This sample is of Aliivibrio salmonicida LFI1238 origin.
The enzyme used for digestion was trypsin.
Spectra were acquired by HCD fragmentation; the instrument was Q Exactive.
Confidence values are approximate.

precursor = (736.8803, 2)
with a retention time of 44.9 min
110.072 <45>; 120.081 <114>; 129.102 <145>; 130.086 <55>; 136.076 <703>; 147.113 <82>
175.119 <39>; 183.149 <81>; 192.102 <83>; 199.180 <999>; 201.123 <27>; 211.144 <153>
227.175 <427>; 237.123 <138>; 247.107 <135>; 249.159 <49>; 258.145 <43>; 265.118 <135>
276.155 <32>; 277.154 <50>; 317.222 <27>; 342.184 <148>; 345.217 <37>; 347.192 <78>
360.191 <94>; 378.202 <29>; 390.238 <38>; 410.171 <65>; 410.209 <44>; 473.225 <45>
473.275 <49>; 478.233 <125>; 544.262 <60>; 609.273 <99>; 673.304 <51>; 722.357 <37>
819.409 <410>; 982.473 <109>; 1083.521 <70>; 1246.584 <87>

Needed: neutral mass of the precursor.
1471.746 Da, where the mass equals 2 times (m/z − 1.00728).

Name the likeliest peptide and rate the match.
#1 LIYTYPLMMAEK 99%

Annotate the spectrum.
y1-H2O	129.102
y1-NH3	130.086
immonium Y	136.076
y1	147.113
internal-PL-CO	183.149
a2	199.180
internal-PL	211.144
b2	227.175
internal-YT-CO	237.123
internal-YT-H2O	247.107
internal-IY-CO	249.159
y2-H2O	258.145
internal-YT	265.118
y2	276.155
internal-IY	277.154
internal-PLM	342.184
y3	347.192
internal-IYT-H2O	360.191
internal-IYT	378.202
b3	390.238
y7²⁺	410.209
internal-PLMM	473.225
b4-H2O	473.275
y4	478.233
internal-PLMMA	544.262
y5	609.273
internal-PLMMAE	673.304
y6	722.357
y7	819.409
y8	982.473
y9	1083.521
y10	1246.584

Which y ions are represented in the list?
y1, y2, y3, y4, y5, y6, y7, y8, y9 and y10.

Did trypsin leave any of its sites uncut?
No, none.